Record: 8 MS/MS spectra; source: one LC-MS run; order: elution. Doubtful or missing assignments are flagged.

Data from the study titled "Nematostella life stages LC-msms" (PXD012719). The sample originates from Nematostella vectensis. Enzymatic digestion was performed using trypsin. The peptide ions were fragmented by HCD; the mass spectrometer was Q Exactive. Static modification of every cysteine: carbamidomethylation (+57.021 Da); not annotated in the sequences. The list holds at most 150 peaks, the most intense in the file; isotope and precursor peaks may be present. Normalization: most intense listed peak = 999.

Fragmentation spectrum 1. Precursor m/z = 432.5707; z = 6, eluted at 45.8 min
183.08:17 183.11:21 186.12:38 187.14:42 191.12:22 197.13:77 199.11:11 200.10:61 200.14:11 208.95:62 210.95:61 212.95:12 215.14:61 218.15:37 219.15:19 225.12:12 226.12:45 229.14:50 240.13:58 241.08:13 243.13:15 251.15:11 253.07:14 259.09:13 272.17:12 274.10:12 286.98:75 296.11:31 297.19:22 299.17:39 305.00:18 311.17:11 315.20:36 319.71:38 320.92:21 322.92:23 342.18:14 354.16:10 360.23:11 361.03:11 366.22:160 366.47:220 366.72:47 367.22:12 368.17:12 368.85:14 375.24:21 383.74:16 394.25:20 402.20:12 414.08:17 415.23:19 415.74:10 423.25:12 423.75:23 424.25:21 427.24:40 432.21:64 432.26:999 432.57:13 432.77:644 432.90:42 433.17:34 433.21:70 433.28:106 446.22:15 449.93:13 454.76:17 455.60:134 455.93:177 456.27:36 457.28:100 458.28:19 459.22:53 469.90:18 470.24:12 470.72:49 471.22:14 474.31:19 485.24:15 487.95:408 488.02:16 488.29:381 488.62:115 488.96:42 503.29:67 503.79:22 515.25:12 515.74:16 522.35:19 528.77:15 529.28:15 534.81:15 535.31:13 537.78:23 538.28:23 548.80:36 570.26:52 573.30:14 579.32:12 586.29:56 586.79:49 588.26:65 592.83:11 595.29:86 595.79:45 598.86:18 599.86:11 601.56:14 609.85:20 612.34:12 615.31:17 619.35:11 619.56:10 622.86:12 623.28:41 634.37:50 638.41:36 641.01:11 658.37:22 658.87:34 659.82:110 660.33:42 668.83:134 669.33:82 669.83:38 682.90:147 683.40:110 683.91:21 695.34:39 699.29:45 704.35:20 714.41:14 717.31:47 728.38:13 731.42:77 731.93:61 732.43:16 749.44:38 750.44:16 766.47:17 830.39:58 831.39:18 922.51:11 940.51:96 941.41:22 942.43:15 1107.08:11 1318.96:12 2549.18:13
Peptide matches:
  VAQLEEGKSADPPAKKPEEKPAAAK isolated at M+1 | 0.90
Theoretical neutral mass: 2588.3810 Da
From protein: Elongation factor 1-delta (NEMVEDRAFT_v1g219557, A7SYL3)
Protein positions: 107-131
Peak identities: y2-H2O = 200.14; y2 = 218.15; y5^2 = 229.14; internal PAA = 240.13; internal SAD = 274.10; internal PAK = 297.19; b3 = 299.17; internal PAAA = 311.17; y4 = 360.23; b4-H2O = 394.25; internal EGKS = 402.20; y12^3 = 423.25; y13^3 = 455.60; y13^3 13C = 455.93; y13^3 13C2 = 456.27; y5 = 457.28; y5 13C = 458.28; y14^3 = 487.95; y14^3 13C = 488.29; y14^3 13C2 = 488.62; y14^3 13C3 = 488.96; y10^2 = 534.81; y10^2 13C = 535.31; y11^2 = 598.86; y12^2 = 634.37; y13^2 = 682.90; y13^2 13C = 683.40; y7 = 714.41; y14^2 = 731.42; y9-H2O = 922.51; y9 = 940.51; b21-NH3^2 = 1107.08

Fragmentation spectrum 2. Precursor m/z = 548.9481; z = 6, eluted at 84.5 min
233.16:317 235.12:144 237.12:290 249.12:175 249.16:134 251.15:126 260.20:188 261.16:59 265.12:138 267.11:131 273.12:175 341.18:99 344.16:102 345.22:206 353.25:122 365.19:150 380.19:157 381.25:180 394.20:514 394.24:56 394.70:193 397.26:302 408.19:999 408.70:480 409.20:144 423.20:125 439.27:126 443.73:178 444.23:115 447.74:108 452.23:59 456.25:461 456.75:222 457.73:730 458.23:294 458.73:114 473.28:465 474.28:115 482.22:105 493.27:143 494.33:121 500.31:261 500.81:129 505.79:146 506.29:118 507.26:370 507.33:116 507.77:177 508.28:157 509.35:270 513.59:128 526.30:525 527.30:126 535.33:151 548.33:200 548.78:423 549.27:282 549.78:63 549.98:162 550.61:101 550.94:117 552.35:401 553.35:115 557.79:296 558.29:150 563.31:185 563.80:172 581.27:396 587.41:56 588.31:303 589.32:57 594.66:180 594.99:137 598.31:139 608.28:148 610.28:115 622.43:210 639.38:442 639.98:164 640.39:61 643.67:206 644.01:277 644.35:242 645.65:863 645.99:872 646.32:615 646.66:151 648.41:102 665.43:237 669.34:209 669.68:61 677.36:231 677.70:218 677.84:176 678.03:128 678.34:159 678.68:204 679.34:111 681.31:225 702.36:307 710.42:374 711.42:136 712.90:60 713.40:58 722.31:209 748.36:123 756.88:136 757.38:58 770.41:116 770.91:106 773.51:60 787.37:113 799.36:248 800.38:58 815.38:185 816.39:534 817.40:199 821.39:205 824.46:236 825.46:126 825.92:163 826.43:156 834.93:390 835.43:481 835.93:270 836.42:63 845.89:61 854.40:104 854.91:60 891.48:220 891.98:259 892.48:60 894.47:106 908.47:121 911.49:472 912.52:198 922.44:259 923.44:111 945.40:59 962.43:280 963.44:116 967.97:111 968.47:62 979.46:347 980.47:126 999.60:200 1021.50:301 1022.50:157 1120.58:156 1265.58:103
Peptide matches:
  GAVHSEPHVVTVNGQHLGDVEDVSNAIEHLK isolated at M+1 | 0.98
Theoretical neutral mass: 3286.6331 Da
From protein: VWFA domain-containing protein (NEMVEDRAFT_v1g225879, A8DW18)
Protein positions: 93-123
Peak identities: internal PH = 235.12; internal HL = 251.15; y2 = 260.20; internal EH = 267.11; internal SNA = 273.12; b4 = 365.19; internal IEH = 380.19; y3 = 397.26; b8^2 = 408.19; b8^2 13C = 408.70; b8^2 13C2 = 409.20; internal HLGD = 423.20; y8-NH3^2 = 447.74; b5 = 452.23; y8^2 = 456.25; y8^2 13C = 456.75; b9^2 = 457.73; b9^2 13C = 458.23; b9^2 13C2 = 458.73; y9^2 = 505.79; y9^2 13C = 506.29; b10^2 = 507.26; b10^2 13C = 507.77; y4 = 526.30; y4 13C = 527.30; prec^6 = 548.78; b16^3 = 550.61; b16^3 13C = 550.94; b11^2 = 557.79; b11^2 13C = 558.29; b6 = 581.27; b12-H2O^2 = 598.31; y5 = 639.38; b19^3 = 645.65; b19^3 13C = 645.99; b19^3 13C2 = 646.32; b19^3 13C3 = 646.66; y12^2 = 677.36; y6 = 710.42; y6 13C = 711.42; b15-NH3^2 = 748.36; b15^2 = 756.88; b15^2 13C = 757.38; b8 = 815.38; b8 13C = 816.39; b8 13C2 = 817.40; y7 = 824.46; y7 13C = 825.46; y8-NH3 = 894.47; y8 = 911.49; b19^2 = 967.97; b19^2 13C = 968.47

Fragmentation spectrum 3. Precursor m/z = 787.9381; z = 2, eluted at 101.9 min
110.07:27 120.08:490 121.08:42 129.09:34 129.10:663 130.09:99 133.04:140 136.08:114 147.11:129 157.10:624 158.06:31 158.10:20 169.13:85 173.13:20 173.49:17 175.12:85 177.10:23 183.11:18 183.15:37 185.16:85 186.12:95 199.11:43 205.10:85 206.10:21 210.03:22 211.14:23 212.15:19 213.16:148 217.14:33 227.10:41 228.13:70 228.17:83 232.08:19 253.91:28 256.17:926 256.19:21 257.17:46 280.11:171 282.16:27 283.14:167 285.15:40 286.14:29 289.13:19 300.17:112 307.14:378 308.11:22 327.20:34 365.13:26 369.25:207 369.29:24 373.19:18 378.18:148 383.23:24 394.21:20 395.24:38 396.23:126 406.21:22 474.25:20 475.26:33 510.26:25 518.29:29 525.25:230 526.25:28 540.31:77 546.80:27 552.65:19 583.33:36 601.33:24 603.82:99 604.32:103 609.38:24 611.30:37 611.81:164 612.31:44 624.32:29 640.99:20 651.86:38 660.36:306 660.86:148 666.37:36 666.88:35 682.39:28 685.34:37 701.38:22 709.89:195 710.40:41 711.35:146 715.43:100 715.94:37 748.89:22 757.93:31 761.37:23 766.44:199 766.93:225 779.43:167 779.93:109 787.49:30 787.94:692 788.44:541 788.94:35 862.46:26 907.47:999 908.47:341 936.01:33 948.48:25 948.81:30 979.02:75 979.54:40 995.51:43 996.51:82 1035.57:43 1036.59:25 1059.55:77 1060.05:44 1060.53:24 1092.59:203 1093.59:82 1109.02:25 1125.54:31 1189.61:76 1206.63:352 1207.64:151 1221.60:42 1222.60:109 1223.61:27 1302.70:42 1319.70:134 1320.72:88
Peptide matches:
  (carb)-LVINGKPVSVFACK | 0.90
Theoretical neutral mass: 1573.8650 Da
From protein: Glyceraldehyde-3-phosphate dehydrogenase (NEMVEDRAFT_v1g243086, A7S5Y2)
Protein positions: 65-78
Peak identities: immonium F = 120.08; immonium F 13C = 121.08; a1 = 129.10; y1-NH3 = 130.09; immonium C(cam) = 133.04; y1 = 147.11; b1 = 157.10; b1 13C = 158.10; internal VI-CO = 185.16; internal GK = 186.12; internal VI = 213.16; internal IN = 228.13; a2 = 228.17; internal AC = 232.08; b2 = 256.17; b2 13C = 257.17; internal ING = 285.15; y2-H2O = 289.13; internal NGK = 300.17; y2 = 307.14; internal VIN = 327.20; b3 = 369.25; y3 = 378.18; b7^2 = 383.23; y9^2 = 518.29; y4 = 525.25; y4 13C = 526.25; b5 = 540.31; y10^2 = 546.80; y11^2 = 603.82; y11^2 13C = 604.32; y5 = 624.32; y12^2 = 660.36; y12^2 13C = 660.86; y13-NH3^2 = 701.38; y13^2 = 709.89; y13^2 13C = 710.40; y6 = 711.35; prec-NH3^2 = 779.43; prec^2 = 787.94; prec^2 13C = 788.44; prec^2 13C2 = 788.94; y8 = 907.47; y8 13C = 908.47; y9 = 1035.57; y10 = 1092.59; y10 13C = 1093.59; y11-NH3 = 1189.61; y11 = 1206.63; y11 13C = 1207.64; y12-NH3 = 1302.70; y12 = 1319.70

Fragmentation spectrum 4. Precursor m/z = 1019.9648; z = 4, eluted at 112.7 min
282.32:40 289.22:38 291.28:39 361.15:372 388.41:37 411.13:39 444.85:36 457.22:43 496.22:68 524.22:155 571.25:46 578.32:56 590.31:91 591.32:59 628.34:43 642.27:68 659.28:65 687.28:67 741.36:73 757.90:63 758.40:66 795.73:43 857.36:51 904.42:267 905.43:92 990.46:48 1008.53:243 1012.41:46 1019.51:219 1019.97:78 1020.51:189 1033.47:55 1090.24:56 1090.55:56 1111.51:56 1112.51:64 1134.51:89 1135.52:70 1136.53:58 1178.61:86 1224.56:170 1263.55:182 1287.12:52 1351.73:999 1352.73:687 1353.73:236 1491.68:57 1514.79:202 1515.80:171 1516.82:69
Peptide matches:
  YTDMTSLEAVPTSSVYPTKDEDGNPLETEYGLCTYK isolated at M+2 | 0.55
Peak identities: y4 = 571.25; y6 = 741.36; y7 = 904.42; y7 13C = 905.43; y8 = 1033.47; b10 = 1111.51; b10 13C = 1112.51; y9 = 1134.51; y9 13C = 1135.52; y9 13C2 = 1136.53; y10 = 1263.55

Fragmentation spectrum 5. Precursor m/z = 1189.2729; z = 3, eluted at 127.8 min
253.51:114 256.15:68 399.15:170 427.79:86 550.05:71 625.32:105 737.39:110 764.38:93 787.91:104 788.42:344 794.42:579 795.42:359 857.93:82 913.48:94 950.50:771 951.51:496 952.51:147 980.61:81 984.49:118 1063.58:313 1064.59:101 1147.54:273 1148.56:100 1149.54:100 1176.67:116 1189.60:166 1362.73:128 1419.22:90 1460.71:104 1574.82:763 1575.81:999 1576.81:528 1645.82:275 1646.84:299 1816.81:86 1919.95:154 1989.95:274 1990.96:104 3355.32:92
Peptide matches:
  VLYSSAPHEYPITSVSWAPDGELLGVGSFNTLR isolated at M+3 | 0.90
Theoretical neutral mass: 3561.7780 Da
From protein: Intraflagellar transport protein 80 homolog (NEMVEDRAFT_v1g167102, A7S6M0)
Protein positions: 221-253
Peak identities: internal PDGE = 399.15; internal PDGELL = 625.32; y6 = 737.39; b14-H2O^2 = 764.38; y15^2 = 787.91; y15^2 13C = 788.42; y7 = 794.42; y7 13C = 795.42; y9 = 950.50; y9 13C = 951.51; y9 13C2 = 952.51; b9 = 984.49; y10 = 1063.58; y10 13C = 1064.59; b10 = 1147.54; y11 = 1176.67; y13 = 1362.73; y14-NH3 = 1460.71; y15 = 1574.82; y15 13C = 1575.81; y15 13C2 = 1576.81

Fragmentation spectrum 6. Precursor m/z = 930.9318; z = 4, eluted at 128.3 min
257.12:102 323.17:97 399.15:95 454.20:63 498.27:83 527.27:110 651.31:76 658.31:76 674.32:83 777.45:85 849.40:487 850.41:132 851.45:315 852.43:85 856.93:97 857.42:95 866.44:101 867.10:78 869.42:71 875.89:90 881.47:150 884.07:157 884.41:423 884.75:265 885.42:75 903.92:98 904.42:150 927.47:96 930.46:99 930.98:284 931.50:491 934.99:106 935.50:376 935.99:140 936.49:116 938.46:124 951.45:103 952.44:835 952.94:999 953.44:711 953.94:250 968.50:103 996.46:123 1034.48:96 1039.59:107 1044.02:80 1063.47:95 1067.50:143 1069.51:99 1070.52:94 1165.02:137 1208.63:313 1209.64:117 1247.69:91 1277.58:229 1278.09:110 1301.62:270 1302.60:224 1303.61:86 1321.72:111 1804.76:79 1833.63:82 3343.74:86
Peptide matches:
  LQQQFGFYGPPQ(deam)GFGYPGPYGMPHAFPNGFMAGR isolated at M+1 | 0.65
  LQQQFGFYGPPQGFGYPGPYGMPHAFPNGFMAGR isolated at M+2 | 0.20
From protein: K Homology domain-containing protein (NEMVEDRAFT_v1g236828, A7S1C6)
Protein positions: 193-226
Peak identities, taking the likeliest candidate: b4 = 498.27; y12^2 = 651.31; y8 = 849.40; y8 13C = 850.41; y25^3 = 884.41; y25^3 13C = 884.75; y17^2 = 903.92; y17^2 13C = 904.42; y18^2 = 952.44; y18^2 13C = 952.94; y9 = 996.46; y10 = 1067.50; b9 = 1069.51; b9 13C = 1070.52; y24^2 = 1277.58; y24^2 13C = 1278.09; y12 = 1301.62

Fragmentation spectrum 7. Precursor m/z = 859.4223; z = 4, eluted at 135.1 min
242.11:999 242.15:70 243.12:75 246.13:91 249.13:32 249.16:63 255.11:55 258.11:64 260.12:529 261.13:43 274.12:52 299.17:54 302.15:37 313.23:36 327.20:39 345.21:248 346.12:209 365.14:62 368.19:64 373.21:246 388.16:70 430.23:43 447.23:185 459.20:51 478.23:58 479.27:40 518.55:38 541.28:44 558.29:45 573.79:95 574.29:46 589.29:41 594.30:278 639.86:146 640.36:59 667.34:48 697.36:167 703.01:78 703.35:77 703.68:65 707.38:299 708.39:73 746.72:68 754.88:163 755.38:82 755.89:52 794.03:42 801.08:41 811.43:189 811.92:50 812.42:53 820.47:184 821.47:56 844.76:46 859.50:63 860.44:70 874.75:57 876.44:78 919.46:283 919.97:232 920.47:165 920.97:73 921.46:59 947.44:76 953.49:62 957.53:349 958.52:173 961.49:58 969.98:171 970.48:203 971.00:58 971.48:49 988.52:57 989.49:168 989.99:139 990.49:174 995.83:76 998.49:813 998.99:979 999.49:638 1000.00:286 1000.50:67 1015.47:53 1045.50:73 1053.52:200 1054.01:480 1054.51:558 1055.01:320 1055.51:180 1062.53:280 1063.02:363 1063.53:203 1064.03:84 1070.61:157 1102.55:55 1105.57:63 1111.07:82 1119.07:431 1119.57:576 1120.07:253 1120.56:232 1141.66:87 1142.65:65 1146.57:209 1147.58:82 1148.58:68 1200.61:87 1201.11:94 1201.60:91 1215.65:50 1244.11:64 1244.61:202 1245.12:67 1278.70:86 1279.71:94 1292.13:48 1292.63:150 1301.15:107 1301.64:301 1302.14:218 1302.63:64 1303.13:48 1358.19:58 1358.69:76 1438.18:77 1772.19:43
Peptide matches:
  STAIGQCINSYLQGTSELDDHAIHLLFSANR isolated at M+3 | 0.55
  STAIGQCIN(deam)SYLQGTSELDDHAIHLLFSANR isolated at M+2 | 0.45
From protein: Thymidylate kinase (NEMVEDRAFT_v1g243597, A7S8M7)
Protein positions: 47-77
Peak identities, taking the likeliest candidate: b3-H2O = 242.11; internal LQ = 242.15; b3-H2O 13C = 243.12; internal CI-CO = 246.13; b3 = 260.12; b3 13C = 261.13; internal CI = 274.12; internal IGQ = 299.17; a4 = 345.21; internal GQC = 346.12; b4 = 373.21; internal CIN = 388.16; b5 = 430.23; y4 = 447.23; internal IGQC = 459.20; internal INSY = 478.23; y8^2 = 479.27; y14^3 = 541.28; b6 = 558.29; y5 = 594.30; y11^2 = 639.86; y11^2 13C = 640.36; y6 = 707.38; y6 13C = 708.39; y13^2 = 754.88; y13^2 13C = 755.38; y13^2 13C2 = 755.89; y14^2 = 811.43; y7 = 820.47; y7 13C = 821.47; y16^2 = 919.46; y16^2 13C = 919.97; y16^2 13C2 = 920.47; y16^2 13C3 = 920.97; y8 = 957.53; y17^2 = 969.98; y17^2 13C = 970.48; y18-H2O^2 = 989.49; y18-H2O^2 13C = 989.99; y18-H2O^2 13C2 = 990.49; b27^3 = 995.83; y18^2 = 998.49; y18^2 13C = 998.99; y18^2 13C2 = 999.49; y18^2 13C3 = 1000.00; y19-H2O^2 = 1053.52; y19-NH3^2 = 1054.01; y19-NH3^2 13C = 1054.51; y19-NH3^2 13C2 = 1055.01; y19-NH3^2 13C3 = 1055.51; y19^2 = 1062.53; y9 = 1070.61; y20^2 = 1119.07; y20^2 13C = 1119.57; y20^2 13C2 = 1120.07; y10 = 1141.66; y21^2 = 1200.61; y21^2 13C = 1201.11; y21^2 13C2 = 1201.60; y22^2 = 1244.11; y22^2 13C = 1244.61; y22^2 13C2 = 1245.12; y11 = 1278.70; y11 13C = 1279.71; y23-H2O^2 = 1292.13; y23-NH3^2 = 1292.63; y23^2 = 1301.15; y23^2 13C = 1301.64; y23^2 13C2 = 1302.14

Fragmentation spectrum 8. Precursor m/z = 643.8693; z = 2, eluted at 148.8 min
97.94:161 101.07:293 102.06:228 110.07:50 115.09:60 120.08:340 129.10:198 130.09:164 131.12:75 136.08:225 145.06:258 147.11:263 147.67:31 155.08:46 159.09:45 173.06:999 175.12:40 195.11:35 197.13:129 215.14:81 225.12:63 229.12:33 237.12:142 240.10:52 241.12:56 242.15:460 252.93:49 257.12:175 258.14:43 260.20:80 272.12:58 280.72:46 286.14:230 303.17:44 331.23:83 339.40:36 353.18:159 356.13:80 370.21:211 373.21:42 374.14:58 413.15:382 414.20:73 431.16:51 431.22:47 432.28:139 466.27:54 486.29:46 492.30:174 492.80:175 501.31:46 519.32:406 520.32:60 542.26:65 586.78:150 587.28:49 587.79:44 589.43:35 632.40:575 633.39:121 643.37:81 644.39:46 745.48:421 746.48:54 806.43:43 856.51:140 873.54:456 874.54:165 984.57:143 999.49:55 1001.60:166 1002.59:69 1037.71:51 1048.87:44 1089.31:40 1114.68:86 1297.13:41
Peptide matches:
  (carb)-ELQQILSTALK | 0.90
Theoretical neutral mass: 1285.7242 Da
From protein: Uncharacterized protein (NEMVEDRAFT_v1g243450, A7S7W7)
Protein positions: 531-541
Peak identities: immonium Q = 101.07; immonium E = 102.06; y1-H2O = 129.10; y1-NH3 = 130.09; a1 = 145.06; y1 = 147.11; b1 = 173.06; internal LQ = 242.15; internal QQ = 257.12; a2 = 258.14; y2 = 260.20; b2 = 286.14; y3 = 331.23; internal LQQ = 370.21; internal LSTA = 373.21; b3 = 414.20; y4 = 432.28; y9-H2O^2 = 492.30; y9-H2O^2 13C = 492.80; y9^2 = 501.31; y5 = 519.32; y5 13C = 520.32; b4 = 542.26; y6 = 632.40; y7 = 745.48; y7 13C = 746.48; y8-NH3 = 856.51; y8 = 873.54; y8 13C = 874.54; y9-NH3 = 984.57; y9 = 1001.60; y10 = 1114.68